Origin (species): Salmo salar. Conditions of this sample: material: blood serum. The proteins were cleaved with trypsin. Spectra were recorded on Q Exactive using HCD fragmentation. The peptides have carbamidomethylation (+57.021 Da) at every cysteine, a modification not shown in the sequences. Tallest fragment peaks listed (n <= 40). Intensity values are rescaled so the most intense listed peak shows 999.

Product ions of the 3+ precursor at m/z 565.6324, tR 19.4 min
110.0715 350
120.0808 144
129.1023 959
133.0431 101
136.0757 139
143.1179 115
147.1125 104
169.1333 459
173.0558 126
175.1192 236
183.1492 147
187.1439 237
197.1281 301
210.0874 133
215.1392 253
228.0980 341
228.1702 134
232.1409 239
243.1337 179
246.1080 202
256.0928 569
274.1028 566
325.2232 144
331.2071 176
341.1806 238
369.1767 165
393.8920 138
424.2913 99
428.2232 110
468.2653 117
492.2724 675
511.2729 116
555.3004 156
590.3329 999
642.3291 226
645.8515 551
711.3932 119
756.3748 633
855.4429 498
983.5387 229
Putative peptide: DGTLEPVKVNSSHVGR
Posterior probability: 0.99
Monoisotopic mass: 1693.8747 Da
Backbone bonds with an ion: 12 of 15
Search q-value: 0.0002
Measured neutral mass: 1693.875 Da
Residues the ladder does not order: D1-G2, L4-E5, P6-V7
Fragment annotation: 590.3329 [y11^2]; 492.2724 [y9^2]; 756.3748 [y7]; 256.0928 [b3-18]; 274.1028 [b3]; 645.8515 [y12-18^2]; 855.4429 [y8]; 169.1333 [internal-PV-28]; 110.0715 [immonium H]; 197.1281 [internal-PV]; 215.1392 [internal-TL]; 232.1409 [y2]; 187.1439 [internal-TL-28]; 175.1192 [y1]; 983.5387 [y9]; 642.3291 [y6]; 246.1080 [a3]; 243.1337 [internal-LE]; 331.2071 [y3]; 369.1767 [b4-18]; 555.3004 [y5]; 325.2232 [internal-PVK]; 228.1702 [internal-VK]; 173.0558 [b2]; 711.3932 [y13^2]; 468.2653 [y4]; 428.2232 [y8^2]; 424.2913 [internal-PVKV]